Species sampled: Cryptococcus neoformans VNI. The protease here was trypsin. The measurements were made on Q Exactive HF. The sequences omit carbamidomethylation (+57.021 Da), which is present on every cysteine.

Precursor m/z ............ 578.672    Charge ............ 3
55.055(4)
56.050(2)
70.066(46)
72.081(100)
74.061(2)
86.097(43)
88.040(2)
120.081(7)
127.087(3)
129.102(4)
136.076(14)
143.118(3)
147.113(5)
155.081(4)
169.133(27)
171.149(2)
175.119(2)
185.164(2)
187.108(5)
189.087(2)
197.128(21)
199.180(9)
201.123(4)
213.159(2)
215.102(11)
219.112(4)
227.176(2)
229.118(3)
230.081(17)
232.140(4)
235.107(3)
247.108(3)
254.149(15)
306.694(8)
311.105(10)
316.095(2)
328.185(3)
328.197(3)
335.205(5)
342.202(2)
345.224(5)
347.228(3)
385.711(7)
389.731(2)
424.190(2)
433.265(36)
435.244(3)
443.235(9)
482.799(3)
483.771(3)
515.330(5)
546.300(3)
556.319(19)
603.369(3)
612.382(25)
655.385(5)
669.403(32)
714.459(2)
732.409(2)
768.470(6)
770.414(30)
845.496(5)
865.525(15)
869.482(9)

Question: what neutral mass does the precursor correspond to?
From (m/z − 1.00728) × 3 we get 1732.994 Da.

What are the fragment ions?
y1 +R 175.119, y2 +G 232.140, y3 +L 345.224, y5 +GL 515.330, y6 +P 612.382, y6++ 306.694, y7 +G 669.403, y7++ 335.205, y8 +V 768.470, y9 +P 865.525, y9++ 433.265, y10++ +V 482.799, b4 443.235, b5 +I 556.319, b6 +V 655.385, b6++ 328.197, b7 +D 770.414, b7++ 385.711, b8 +V 869.482, b8++ 435.244, b9++ +P 483.771, int GP-CO 127.087, int GP 155.081, int VP-CO 169.133, int IV-CO 185.164, int VD-CO 187.108, int VP 197.128, int LL-CO 199.180, int IV 213.159, int VD 215.102, int LL 227.176, int PVG 254.149, int IVD 328.185, imm(P) 70.066, imm(V) 72.081, imm(T) 74.061, imm(L/I) 86.097, imm(D) 88.040

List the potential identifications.
RTGQIVDVPVGPGLLGR (prob. 0.99)

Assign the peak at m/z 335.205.
At m/z 335.205: y7++, corresponding to the last 7 residues (GPGLLGR), charge 2+.

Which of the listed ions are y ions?
y1, y2, y3, y5, y6, y7, y8, y9 and y10.

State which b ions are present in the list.
b4, b5, b6, b7, b8 and b9.